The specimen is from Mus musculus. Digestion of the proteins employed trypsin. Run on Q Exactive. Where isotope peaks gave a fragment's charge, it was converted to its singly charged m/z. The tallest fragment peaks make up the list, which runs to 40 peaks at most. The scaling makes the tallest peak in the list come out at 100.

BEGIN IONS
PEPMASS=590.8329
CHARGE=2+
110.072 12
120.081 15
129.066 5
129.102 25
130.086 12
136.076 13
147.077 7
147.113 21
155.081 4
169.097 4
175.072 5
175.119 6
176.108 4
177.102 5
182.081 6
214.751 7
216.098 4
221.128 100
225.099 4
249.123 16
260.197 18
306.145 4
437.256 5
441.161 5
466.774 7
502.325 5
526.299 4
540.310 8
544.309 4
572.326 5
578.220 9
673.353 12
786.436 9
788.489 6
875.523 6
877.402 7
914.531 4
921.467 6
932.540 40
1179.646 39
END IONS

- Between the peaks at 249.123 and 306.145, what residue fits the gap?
  Observed difference: 57.022. Matching residue: glycine (G). Residue mass: 57.021.

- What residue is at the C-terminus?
  Lysine, i.e. K.

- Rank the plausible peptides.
  TFGSGTKLEIK (highly likely, 90%); or TFGSGTKLELK (less likely, 10%)
The sequence fits with Ile and with Leu.

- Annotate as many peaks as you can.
  221.128 = a2; 932.540 = y9; 129.102 = y1-H2O; 147.113 = y1; 260.197 = y2; 249.123 = b2; 120.081 = imm F; 130.086 = y1-NH3; 540.310 = y10^2; 466.774 = y9^2; 788.489 = y7; 921.467 = b9; 875.523 = y8; 502.325 = y4; 306.145 = b3; 914.531 = y9-H2O

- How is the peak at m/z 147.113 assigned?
  m/z 147.113, ion y1, the last residue (K), charge 1+.

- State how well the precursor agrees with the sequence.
  Compared with the calculated m/z (590.8322), the error amounts to +1.1 ppm.

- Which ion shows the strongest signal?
  For m/z 221.128, the assignment is a2: the first 2 residues (TF), charge 1+, minus CO.

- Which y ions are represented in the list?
  y1, y2, y4, y7, y8, y9 and y10.